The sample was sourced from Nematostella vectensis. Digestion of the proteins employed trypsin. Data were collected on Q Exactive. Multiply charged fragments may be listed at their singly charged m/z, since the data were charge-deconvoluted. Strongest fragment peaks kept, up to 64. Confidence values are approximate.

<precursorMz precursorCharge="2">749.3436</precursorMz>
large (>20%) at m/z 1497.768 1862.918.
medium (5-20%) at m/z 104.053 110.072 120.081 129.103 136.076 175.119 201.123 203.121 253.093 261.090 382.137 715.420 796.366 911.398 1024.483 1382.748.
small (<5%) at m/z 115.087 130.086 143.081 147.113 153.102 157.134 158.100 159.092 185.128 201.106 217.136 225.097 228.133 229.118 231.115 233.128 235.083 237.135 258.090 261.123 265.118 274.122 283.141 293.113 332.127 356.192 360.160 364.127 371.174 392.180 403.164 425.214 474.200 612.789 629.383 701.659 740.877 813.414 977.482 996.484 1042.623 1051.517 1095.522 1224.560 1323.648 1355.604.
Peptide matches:
- [Carbamyl]-VMEALDFSHSYR - 0.85
Precursor mass error: +0.6 ppm
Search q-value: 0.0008
Precursor neutral mass: 1496.673 Da
Order not shown by the fragments: F7-H9, S10-Y11
Annotation: 175.119: y1, 425.214: y3, 796.366: y6, 911.398: y7, 1024.483: y8, 1095.522: y9, 1224.560: y10, 612.789: y10^2+, 1355.604: y11, 143.081: b1, 274.122: b2, 403.164: b3, 474.200: b4, 115.087: a1, 332.127: int MEA, 104.053: imm M, 110.072: imm H, 120.081: imm F, 136.076: imm Y